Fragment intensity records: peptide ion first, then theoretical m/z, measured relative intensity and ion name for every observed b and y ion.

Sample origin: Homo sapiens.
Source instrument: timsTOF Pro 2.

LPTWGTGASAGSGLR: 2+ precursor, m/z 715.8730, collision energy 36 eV
312.192 (100%) (b3)
560.315 (89%) (y6)
784.399 (85%) (b8)
489.278 (81%) (y5)
933.475 (81%) (y11)
647.347 (80%) (y7)
432.257 (68%) (y4)
876.453 (62%) (y10)
871.431 (52%) (b9)
288.203 (47%) (y2)
775.406 (44%) (y9)
498.271 (32%) (b4)
1220.602 (32%) (y13)
345.224 (29%) (y3)
1119.554 (28%) (y12)

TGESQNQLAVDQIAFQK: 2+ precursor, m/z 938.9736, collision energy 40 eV
422.240 (100%) (y3)
1019.552 (98%) (y9)
745.311 (97%) (b7)
1260.695 (93%) (y11)
734.420 (70%) (y6)
503.210 (69%) (b5)
375.151 (67%) (b4)
617.253 (56%) (b6)
858.395 (55%) (b8)
929.432 (54%) (b9)
948.515 (54%) (y8)
606.361 (51%) (y5)
1374.738 (46%) (y12)
1384.670 (42%) (b13)
493.277 (37%) (y4)
849.446 (30%) (y7)
1028.501 (25%) (b10)
1132.636 (10%) (y10)
1143.528 (9%) (b11)

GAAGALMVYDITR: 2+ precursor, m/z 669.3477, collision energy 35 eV
766.409 (100%) (y6)
667.341 (88%) (y5)
897.450 (70%) (y7)
1010.534 (60%) (y8)
504.278 (52%) (y4)
1138.593 (32%) (y10)
257.124 (31%) (b4)
389.251 (30%) (y3)
441.246 (24%) (b6)
328.162 (24%) (b5)
834.418 (15%) (b9)
1081.571 (14%) (y9)
572.286 (12%) (b7)
1209.630 (10%) (y11)
671.354 (9%) (b8)

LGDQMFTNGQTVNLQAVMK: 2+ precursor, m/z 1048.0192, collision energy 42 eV
907.398 (100%) (b8)
545.239 (99%) (b5)
576.317 (94%) (y5)
1003.560 (74%) (y9)
692.307 (47%) (b6)
1302.683 (43%) (y12)
793.355 (36%) (b7)
803.444 (34%) (y7)
448.259 (33%) (y4)
1406.637 (30%) (b13)

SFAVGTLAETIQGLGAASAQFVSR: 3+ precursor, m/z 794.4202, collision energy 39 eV
794.416 (100%) (y7)
865.453 (70%) (y8)
235.108 (47%) (b2)
1163.617 (39%) (y12)
993.511 (38%) (y10)
936.490 (36%) (y9)
306.145 (35%) (b3)
361.219 (31%) (y3)
636.346 (26%) (y5)
397.711 (26%) (y7(2+))
989.024 (21%) (y20(2+))
563.282 (19%) (b6)
553.801 (18%) (y11(2+))
676.366 (18%) (b7)
262.151 (17%) (y2)
405.213 (17%) (b4)
853.447 (17%) (y17(2+))
1445.763 (16%) (b15)
433.230 (15%) (y8(2+))
508.288 (15%) (y4)
747.404 (15%) (b8)
1074.076 (15%) (y22(2+))
876.446 (13%) (b9)
1218.636 (12%) (b12)
1106.595 (11%) (y11)
462.235 (10%) (b5)
1291.675 (10%) (y13)
1404.759 (7%) (y14)
960.513 (6%) (y19(2+))
582.312 (6%) (y12(2+))
707.383 (5%) (y6)
1090.578 (5%) (b11)
977.494 (3%) (b10)
1275.658 (3%) (b13)

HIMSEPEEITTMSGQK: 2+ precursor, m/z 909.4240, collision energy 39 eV
251.150 (100%) (b2)
1567.698 (99%) (y14)
469.223 (93%) (b4)
382.191 (74%) (b3)
824.361 (71%) (b7)
651.313 (64%) (y6)
598.265 (63%) (b5)
419.225 (55%) (y4)
1066.487 (42%) (b9)
752.361 (35%) (y7)
1349.625 (29%) (y12)
1220.583 (28%) (y11)
1123.530 (13%) (y10)
865.445 (10%) (y8)

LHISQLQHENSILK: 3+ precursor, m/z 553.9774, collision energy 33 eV
840.457 (100%) (y7)
644.326 (98%) (b11(2+))
648.849 (94%) (y11(2+))
251.150 (89%) (b2)
260.197 (79%) (y2)
451.266 (68%) (b4)
703.398 (67%) (y6)
574.356 (66%) (y5)
600.810 (62%) (b10(2+))
968.516 (48%) (y8)
692.409 (46%) (b6)
579.325 (45%) (b5)
1081.600 (39%) (y9)
460.313 (38%) (y4)
820.468 (36%) (b7)
364.234 (12%) (b3)

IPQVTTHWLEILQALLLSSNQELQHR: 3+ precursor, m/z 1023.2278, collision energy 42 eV
1258.181 (100%) (b22(2+))
1011.497 (92%) (y8)
1318.715 (86%) (b11)
780.433 (84%) (b13(2+))
659.861 (82%) (b11(2+))
929.035 (74%) (b16(2+))
985.577 (68%) (b17(2+))
1098.529 (64%) (y9)
924.465 (63%) (y7)
312.178 (42%) (y2)
1211.613 (36%) (y10)
682.363 (26%) (y5)

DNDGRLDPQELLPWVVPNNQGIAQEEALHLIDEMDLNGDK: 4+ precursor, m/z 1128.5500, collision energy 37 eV
700.330 (100%) (y12(2+))
924.468 (59%) (b16(2+))
683.833 (55%) (b12(2+))
1382.166 (54%) (y25(2+))
921.398 (53%) (y8)
627.292 (52%) (b11(2+))
732.360 (52%) (b13(2+))
825.400 (51%) (b14(2+))
1140.492 (51%) (b10)
1366.660 (46%) (b12)
874.934 (44%) (b15(2+))
1332.632 (44%) (y24(2+))
671.311 (29%) (b6)
1253.576 (27%) (b11)
1036.425 (20%) (y9)
1573.267 (8%) (y28(2+))

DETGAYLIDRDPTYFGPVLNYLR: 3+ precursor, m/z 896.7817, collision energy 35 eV
437.761 (100%) (y7(2+))
1108.081 (95%) (y18(2+))
720.388 (91%) (y12(2+))
970.007 (91%) (y16(2+))
855.952 (85%) (y14(2+))
931.536 (84%) (y8)
625.288 (83%) (b11(2+))
245.077 (81%) (b2)
805.870 (81%) (b14(2+))
474.183 (75%) (b5)
621.338 (75%) (y10(2+))
466.272 (73%) (y8(2+))
539.806 (72%) (y9(2+))
637.246 (71%) (b6)
907.915 (69%) (b16(2+))
346.124 (65%) (b3)
1005.976 (65%) (b18(2+))
913.465 (61%) (y15(2+))
879.404 (58%) (b15(2+))
1078.604 (58%) (y9)
724.339 (57%) (b13(2+))
451.266 (55%) (y3)
978.441 (55%) (b9)
1026.549 (55%) (y17(2+))
874.515 (52%) (y7)
678.393 (50%) (y5)
288.203 (50%) (y2)
403.146 (50%) (b4)
750.330 (49%) (b7)
1222.634 (41%) (y21(2+))
565.309 (35%) (y4)
1249.570 (24%) (b11)
1447.670 (21%) (b13)
1172.110 (11%) (y20(2+))
863.415 (8%) (b8)
1134.543 (8%) (b10)
1241.668 (8%) (y10)

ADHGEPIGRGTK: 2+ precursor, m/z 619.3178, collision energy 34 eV
381.152 (100%) (b4)
857.484 (58%) (y8)
914.505 (58%) (y9)
518.305 (56%) (y5)
510.194 (50%) (b5)
631.389 (49%) (y6)
324.130 (36%) (b3)
728.441 (12%) (y7)

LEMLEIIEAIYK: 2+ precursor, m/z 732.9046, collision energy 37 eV
243.134 (100%) (b2)
623.340 (74%) (y5)
374.174 (63%) (b3)
423.260 (60%) (y3)
494.297 (53%) (y4)
736.424 (49%) (y6)
1222.675 (34%) (y10)
1091.635 (26%) (y9)
978.551 (25%) (y8)